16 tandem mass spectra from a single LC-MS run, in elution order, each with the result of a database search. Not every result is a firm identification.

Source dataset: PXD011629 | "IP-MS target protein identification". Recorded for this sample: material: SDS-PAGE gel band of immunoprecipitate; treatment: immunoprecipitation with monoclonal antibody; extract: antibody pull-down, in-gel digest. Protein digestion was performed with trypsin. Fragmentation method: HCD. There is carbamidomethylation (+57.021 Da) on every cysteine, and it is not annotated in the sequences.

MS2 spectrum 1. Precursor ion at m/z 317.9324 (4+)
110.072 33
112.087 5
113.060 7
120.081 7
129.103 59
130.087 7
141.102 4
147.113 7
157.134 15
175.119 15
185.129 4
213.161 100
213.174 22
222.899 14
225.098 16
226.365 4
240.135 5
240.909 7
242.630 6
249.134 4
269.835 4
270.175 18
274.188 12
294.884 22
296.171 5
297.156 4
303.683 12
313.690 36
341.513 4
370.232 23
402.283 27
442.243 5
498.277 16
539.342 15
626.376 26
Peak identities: imm. H = 110.072, imm. R-NH3 = 112.087, y_1-H2O = 129.103, y_1-NH3 = 130.087, y_1 = 147.113, y_4²⁺ = 270.175, b_3-H2O = 297.156, y_5²⁺ = 313.690, y_6²⁺ = 370.232, y_3 = 402.283, y_4 = 539.342, y_5 = 626.376
Proposed sequence: GKEGSALSHVRK (confidence 0.90)
Modifications: none
Elemental formula: C53H93N19O17
Theoretical neutral mass: 1267.6997 Da
Observed mass: 1267.700 Da

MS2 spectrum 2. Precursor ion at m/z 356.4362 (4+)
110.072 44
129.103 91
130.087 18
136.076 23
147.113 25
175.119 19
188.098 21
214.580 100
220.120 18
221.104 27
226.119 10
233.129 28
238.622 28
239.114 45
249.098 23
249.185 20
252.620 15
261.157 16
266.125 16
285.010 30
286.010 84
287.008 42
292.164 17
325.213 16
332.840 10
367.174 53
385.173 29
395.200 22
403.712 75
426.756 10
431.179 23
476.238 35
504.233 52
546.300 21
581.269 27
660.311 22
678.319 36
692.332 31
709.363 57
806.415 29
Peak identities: imm. H = 110.072, y_1-H2O = 129.103, y_1-NH3 = 130.087, imm. Y = 136.076, y_1 = 147.113, b_2-H2O = 221.104, b_2 = 239.114, b_4²⁺ = 252.620, y_2 = 261.157, int(HQ) = 266.125, b_3 = 367.174, y_6-NH3²⁺ = 395.200, y_6²⁺ = 403.712, a_4 = 476.238, b_4 = 504.233, y_4 = 546.300, int(PYREN) = 660.311, y_5-NH3 = 692.332, y_5 = 709.363, y_6 = 806.415
Proposed sequence: THQHIPYRENK (confidence 0.99)
Modifications: none
Elemental formula: C62H95N21O18
Theoretical neutral mass: 1421.7164 Da
Observed mass: 1421.716 Da

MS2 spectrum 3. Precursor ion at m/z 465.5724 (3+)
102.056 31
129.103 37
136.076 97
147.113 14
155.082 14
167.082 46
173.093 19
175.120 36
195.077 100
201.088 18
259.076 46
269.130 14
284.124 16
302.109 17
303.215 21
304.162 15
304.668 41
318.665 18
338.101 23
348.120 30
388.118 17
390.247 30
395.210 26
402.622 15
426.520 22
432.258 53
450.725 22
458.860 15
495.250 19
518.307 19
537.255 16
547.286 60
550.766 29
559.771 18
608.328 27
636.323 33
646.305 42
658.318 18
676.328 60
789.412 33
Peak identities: imm. E = 102.056, y_1-H2O = 129.103, y_1 = 147.113, y_3-H2O²⁺ = 173.093, b_4²⁺ = 269.130, b_5²⁺ = 318.665, b_4 = 537.255, a_5 = 608.328, b_5 = 636.323, y_6 = 646.305
Proposed sequence: HRENVIPADSEK (confidence 0.90)
Modifications: none
Elemental formula: C58H95N19O21
Theoretical neutral mass: 1393.6950 Da
Observed mass: 1393.695 Da
Probable co-eluting peptide: EM[Oxidation]EAELEDERK (3+), giving y_2 = 303.215, y_3 = 432.258, y_4 = 547.286, y_5 = 676.328, y_6 = 789.412

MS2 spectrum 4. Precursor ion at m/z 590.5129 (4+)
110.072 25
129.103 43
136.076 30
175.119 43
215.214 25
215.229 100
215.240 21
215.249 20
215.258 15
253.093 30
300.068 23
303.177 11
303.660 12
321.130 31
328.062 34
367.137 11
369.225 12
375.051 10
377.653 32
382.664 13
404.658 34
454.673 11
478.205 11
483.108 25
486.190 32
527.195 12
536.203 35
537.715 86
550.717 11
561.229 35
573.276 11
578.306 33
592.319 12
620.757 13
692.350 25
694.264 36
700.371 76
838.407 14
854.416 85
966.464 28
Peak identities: imm. Y = 136.076, y_1 = 175.119, y_2 = 303.177, y_4 = 578.306, b_10²⁺ = 620.757, y_5 = 692.350
Proposed sequence: RKEYMDACGEANNQNFQQR (confidence 0.90)
Modifications: only the fixed ones
Elemental formula: C95H147N33O34S2
Theoretical neutral mass: 2358.0230 Da
Observed mass: 2358.022 Da

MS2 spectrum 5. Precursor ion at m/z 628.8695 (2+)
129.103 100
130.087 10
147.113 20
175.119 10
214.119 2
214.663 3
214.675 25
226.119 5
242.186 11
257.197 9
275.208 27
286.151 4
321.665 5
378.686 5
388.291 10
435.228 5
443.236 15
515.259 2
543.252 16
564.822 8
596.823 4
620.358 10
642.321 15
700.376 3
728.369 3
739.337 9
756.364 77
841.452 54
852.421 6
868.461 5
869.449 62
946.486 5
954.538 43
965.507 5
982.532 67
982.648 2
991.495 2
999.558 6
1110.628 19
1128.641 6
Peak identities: y_1-H2O = 129.103, y_1-NH3 = 130.087, y_1 = 147.113, int(VN) = 214.119, int(LK) = 242.186, y_2-H2O = 257.197, y_2 = 275.208, b_2 = 286.151, b_5²⁺ = 321.665, b_6²⁺ = 378.686, y_3 = 388.291, b_7²⁺ = 435.228, a_4 = 515.259, b_4 = 543.252, precursor-NH3²⁺ = 620.358, b_5 = 642.321, a_6 = 728.369, b_6-NH3 = 739.337, b_6 = 756.364, a_7 = 841.452, b_7-NH3 = 852.421, b_7 = 869.449, a_8 = 954.538, b_8-NH3 = 965.507, b_8 = 982.532, b_9 = 1110.628
Proposed sequence: REQEVNILKK (confidence 0.99)
Modifications: none
Elemental formula: C54H97N17O17
Theoretical neutral mass: 1255.7248 Da
Observed mass: 1255.724 Da

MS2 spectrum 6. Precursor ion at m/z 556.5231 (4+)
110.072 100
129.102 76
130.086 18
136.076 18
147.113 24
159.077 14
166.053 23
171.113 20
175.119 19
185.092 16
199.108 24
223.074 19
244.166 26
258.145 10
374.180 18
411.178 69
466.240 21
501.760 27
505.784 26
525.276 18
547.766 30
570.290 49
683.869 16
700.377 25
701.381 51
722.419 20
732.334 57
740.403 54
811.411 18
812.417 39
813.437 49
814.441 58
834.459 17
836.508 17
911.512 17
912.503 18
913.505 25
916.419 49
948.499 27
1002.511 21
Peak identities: imm. H = 110.072, y_1-H2O = 129.102, y_1-NH3 = 130.086, y_1 = 147.113, y_2 = 244.166, b_7²⁺ = 374.180, b_9²⁺ = 466.240, b_10²⁺ = 501.760, b_11²⁺ = 570.290, y_7 = 732.334, y_9 = 916.419, b_10 = 1002.511
Proposed sequence: HSASNLHALAHPAPSPGSCSPK (confidence 0.90)
Modifications: only the fixed ones
Elemental formula: C94H147N31O30S
Theoretical neutral mass: 2222.0651 Da
Observed mass: 2222.063 Da

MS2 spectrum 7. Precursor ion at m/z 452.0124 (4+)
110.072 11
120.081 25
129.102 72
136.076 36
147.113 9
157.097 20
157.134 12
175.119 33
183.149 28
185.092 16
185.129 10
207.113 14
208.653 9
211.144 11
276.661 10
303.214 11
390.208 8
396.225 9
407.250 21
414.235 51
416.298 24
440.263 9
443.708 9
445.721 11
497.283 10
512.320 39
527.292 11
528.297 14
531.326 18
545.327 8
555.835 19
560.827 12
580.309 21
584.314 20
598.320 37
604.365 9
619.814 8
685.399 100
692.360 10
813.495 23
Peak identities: int(GV-CO) = 129.102, int(GV) = 157.097, y_1 = 175.119, int(PI-CO) = 183.149, int(PS) = 185.092, y_3²⁺ = 208.653, int(PI) = 211.144, y_2 = 303.214, b_4-H2O = 396.225, y_7²⁺ = 407.250, b_4 = 414.235, y_3 = 416.298, y_9²⁺ = 512.320, y_4 = 531.326, y_10²⁺ = 555.835, b_11²⁺ = 560.827, b_6-H2O = 580.309, b_6 = 598.320, y_11²⁺ = 604.365, y_6 = 685.399, y_7 = 813.495
Proposed sequence: KGVEPSPSPIKPGDIKR (confidence 0.99)
Modifications: none
Elemental formula: C80H137N23O24
Theoretical neutral mass: 1804.0207 Da
Observed mass: 1804.020 Da

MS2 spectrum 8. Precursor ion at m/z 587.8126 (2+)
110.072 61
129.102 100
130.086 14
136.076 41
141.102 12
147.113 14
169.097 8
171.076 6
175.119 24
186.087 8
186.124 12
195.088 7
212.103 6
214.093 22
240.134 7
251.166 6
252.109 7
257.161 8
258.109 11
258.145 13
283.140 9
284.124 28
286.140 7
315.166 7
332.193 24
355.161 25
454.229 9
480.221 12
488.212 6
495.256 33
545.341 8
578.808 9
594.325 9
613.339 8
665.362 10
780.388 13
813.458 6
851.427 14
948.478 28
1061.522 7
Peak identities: y_1 = 175.119, b_3-H2O = 240.134, b_3 = 258.145, b_4 = 315.166, precursor-H2O²⁺ = 578.808, y_10 = 1061.522
Proposed sequence: LSGGEETRLGR (confidence 0.90)
Modifications: none
Elemental formula: C47H83N17O18
Theoretical neutral mass: 1173.6102 Da
Observed mass: 1173.611 Da

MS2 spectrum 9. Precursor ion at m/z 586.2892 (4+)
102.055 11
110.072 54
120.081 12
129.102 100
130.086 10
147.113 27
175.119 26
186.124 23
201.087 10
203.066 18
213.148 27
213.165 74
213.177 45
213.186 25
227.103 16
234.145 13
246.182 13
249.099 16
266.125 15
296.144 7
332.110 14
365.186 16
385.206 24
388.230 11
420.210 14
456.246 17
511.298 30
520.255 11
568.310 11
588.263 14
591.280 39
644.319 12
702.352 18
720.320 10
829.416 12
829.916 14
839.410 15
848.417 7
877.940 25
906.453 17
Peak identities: imm. E = 102.055, imm. H = 110.072, imm. F = 120.081, y_1-H2O = 129.102, y_1-NH3 = 130.086, y_1 = 147.113, b_2 = 186.124, y_2 = 234.145, y_5²⁺ = 296.144, int(SDE) = 332.110, y_3 = 365.186, b_6 = 588.263, y_5 = 591.280, y_6 = 720.320, y_14²⁺ = 829.416, y_14²⁺ M+1 = 829.916, y_7 = 848.417, y_15²⁺ = 877.940
Proposed sequence: GKSDEAPPEHSFVLKEPEMSK (confidence 0.90)
Modifications: none
Elemental formula: C102H160N26O35S
Theoretical neutral mass: 2341.1260 Da
Observed mass: 2341.128 Da

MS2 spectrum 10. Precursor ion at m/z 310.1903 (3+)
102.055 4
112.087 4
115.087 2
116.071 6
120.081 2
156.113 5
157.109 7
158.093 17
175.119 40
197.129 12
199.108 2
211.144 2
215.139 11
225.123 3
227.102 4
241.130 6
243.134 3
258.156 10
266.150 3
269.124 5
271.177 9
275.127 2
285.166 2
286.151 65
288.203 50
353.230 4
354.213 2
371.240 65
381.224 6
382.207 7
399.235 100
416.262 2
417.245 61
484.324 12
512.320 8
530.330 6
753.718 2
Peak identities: imm. E = 102.055, imm. R-NH3 = 112.087, y_1-H2O = 157.109, y_1-NH3 = 158.093, y_1 = 175.119, int(EL-CO) = 215.139, int(EL-H2O) = 225.123, int(EL) = 243.134, a_2 = 258.156, b_2-NH3 = 269.124, y_2-NH3 = 271.177, b_2 = 286.151, y_2 = 288.203, a_3 = 371.240, b_3-H2O = 381.224, b_3-NH3 = 382.207, b_3 = 399.235, y_3 = 417.245, a_4 = 484.324, b_4 = 512.320, y_4 = 530.330
Proposed sequence: RELIELR (confidence 0.99)
Modifications: none
Elemental formula: C40H73N13O12
Theoretical neutral mass: 927.5502 Da
Observed mass: 927.549 Da

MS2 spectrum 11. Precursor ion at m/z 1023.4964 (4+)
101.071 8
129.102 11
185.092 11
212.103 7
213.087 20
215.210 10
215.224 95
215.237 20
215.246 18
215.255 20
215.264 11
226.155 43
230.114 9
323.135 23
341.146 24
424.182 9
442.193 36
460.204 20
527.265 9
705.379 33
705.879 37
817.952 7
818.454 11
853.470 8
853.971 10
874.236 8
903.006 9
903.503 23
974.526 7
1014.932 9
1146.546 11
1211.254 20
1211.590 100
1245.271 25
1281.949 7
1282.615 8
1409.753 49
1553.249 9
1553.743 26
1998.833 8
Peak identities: imm. Q = 101.071, y_1-H2O = 129.102, int(TQ-H2O) = 212.103, b_2-H2O = 213.087, int(PK) = 226.155, int(TQ) = 230.114, b_3-H2O = 341.146, b_4-H2O = 442.193, b_4 = 460.204, int(PVMAQ) = 527.265, y_12²⁺ = 705.379, y_12²⁺ M+1 = 705.879, y_14²⁺ = 817.952, y_14²⁺ M+1 = 818.454, y_15²⁺ = 853.470, y_15²⁺ M+1 = 853.971, y_16²⁺ = 903.006, y_32³⁺ = 1211.254, y_12 = 1409.753, y_27²⁺ = 1553.249, y_27²⁺ M+1 = 1553.743
Proposed sequence: ETQTPVMAQPKEDEEEDDDVVAPKPPIEPEEEKTLK (confidence 0.60) or anything else (confidence 0.40)
Observed mass: 4089.956 Da

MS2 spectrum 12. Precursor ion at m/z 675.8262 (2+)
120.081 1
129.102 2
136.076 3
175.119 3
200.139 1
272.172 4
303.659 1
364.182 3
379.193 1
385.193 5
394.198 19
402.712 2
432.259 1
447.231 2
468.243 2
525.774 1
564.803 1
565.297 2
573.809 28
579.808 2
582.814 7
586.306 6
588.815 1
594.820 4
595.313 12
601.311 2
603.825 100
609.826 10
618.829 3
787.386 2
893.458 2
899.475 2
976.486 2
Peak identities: y_1 = 175.119, a_2 = 200.139, y_8 = 976.486
Proposed sequence: NLM[Oxidation]AQLQETMR (confidence 0.60) or anything else (confidence 0.40)
Observed mass: 1349.638 Da

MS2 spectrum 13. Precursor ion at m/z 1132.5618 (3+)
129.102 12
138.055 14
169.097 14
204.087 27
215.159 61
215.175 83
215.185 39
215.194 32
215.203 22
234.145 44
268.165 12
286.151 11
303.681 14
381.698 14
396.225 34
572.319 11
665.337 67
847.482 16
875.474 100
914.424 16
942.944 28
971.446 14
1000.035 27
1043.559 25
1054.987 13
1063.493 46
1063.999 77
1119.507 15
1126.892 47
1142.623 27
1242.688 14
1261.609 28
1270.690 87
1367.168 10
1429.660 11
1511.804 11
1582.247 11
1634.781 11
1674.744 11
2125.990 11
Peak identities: y_1-H2O = 129.102, int(PA) = 169.097, y_2 = 234.145, int(PAV) = 268.165, b_2 = 286.151, b_7²⁺ = 381.698, int(PAVQ) = 396.225, b_6 = 665.337, a_8 = 847.482, b_8 = 875.474, y_8 = 914.424, y_16²⁺ = 942.944, y_17²⁺ = 971.446, b_10 = 1043.559, y_19-NH3²⁺ = 1054.987, y_19²⁺ = 1063.493, y_19²⁺ M+1 = 1063.999, precursor-NH3³⁺ = 1126.892, b_11 = 1142.623, a_12 = 1242.688, b_12 = 1270.690, y_12 = 1429.660, b_15 = 1511.804, y_14 = 1674.744, y_19 = 2125.990
Proposed sequence: ERGPPQPLPAVQPSGPINMEETRPEGSYFSK (confidence 0.90)
Modifications: none
Elemental formula: C149H231N41O48S
Theoretical neutral mass: 3394.6616 Da
Observed mass: 3394.664 Da

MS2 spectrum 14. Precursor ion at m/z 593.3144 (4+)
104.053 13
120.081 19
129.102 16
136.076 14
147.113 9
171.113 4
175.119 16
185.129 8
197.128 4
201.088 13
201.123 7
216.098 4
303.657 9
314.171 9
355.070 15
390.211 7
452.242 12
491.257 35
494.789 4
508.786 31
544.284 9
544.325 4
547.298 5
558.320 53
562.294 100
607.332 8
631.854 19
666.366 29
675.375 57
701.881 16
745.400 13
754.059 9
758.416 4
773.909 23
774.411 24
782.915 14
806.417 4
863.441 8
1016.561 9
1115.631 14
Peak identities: imm. M = 104.053, imm. F = 120.081, y_1 = 175.119, int(AL) = 185.129, b_2 = 201.088, int(TN) = 216.098, b_3 = 314.171, y_3 = 390.211, b_8²⁺ = 452.242, y_4 = 491.257, b_9²⁺ = 508.786, y_5-H2O = 544.284, b_10²⁺ = 558.320, y_5 = 562.294, b_5 = 607.332, b_11²⁺ = 631.854, b_12-H2O²⁺ = 666.366, y_6 = 675.375, b_13-H2O²⁺ = 701.881, b_14-H2O²⁺ = 745.400, b_15-H2O²⁺ = 773.909, b_15-H2O²⁺ M+1 = 774.411, b_15²⁺ = 782.915, y_7 = 806.417, y_8 = 863.441, b_9 = 1016.561, b_10 = 1115.631
Proposed sequence: AELHRPQALVFSASGMIATNTR (confidence 0.99)
Modifications: none
Elemental formula: C102H168N32O31S
Theoretical neutral mass: 2369.2274 Da
Observed mass: 2369.228 Da

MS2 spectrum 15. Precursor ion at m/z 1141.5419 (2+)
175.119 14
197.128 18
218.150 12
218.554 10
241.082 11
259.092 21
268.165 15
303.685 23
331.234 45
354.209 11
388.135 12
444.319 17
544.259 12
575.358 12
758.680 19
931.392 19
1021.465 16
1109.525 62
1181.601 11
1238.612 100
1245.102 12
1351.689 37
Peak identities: b_2-H2O = 197.128, y_2 = 218.150, int(EE-H2O) = 241.082, int(EE) = 259.092, b_3-H2O = 268.165, y_3 = 331.234, int(EEE) = 388.135, y_4 = 444.319, b_5 = 544.259, y_5 = 575.358, b_8 = 931.392, y_10 = 1181.601, y_11 = 1238.612, y_12 = 1351.689
Proposed sequence: ITAEEEEEIGEDSQFMILAK (confidence 0.90)
Modifications: none
Elemental formula: C98H156N22O38S
Theoretical neutral mass: 2281.0672 Da
Observed mass: 2281.069 Da

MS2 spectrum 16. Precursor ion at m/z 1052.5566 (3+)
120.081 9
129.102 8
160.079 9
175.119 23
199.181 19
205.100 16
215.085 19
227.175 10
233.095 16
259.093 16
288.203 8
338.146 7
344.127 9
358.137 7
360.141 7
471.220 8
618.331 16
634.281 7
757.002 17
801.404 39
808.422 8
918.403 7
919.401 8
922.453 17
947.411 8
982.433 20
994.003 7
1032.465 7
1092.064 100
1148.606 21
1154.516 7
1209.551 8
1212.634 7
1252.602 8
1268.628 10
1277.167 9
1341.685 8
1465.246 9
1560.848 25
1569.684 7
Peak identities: imm. F = 120.081, y_1 = 175.119, a_2 = 199.181, b_2 = 227.175, y_5 = 618.331, y_14²⁺ = 801.404, y_18²⁺ = 994.003, y_20²⁺ = 1092.064, y_21²⁺ = 1148.606, y_22²⁺ = 1212.634, y_26²⁺ = 1465.246
Proposed sequence: IITFEQQLPVSANLPPGYLNLNDAESRR (confidence 0.90)
Modifications: none
Elemental formula: C140H223N39O44
Theoretical neutral mass: 3154.6411 Da
Observed mass: 3154.648 Da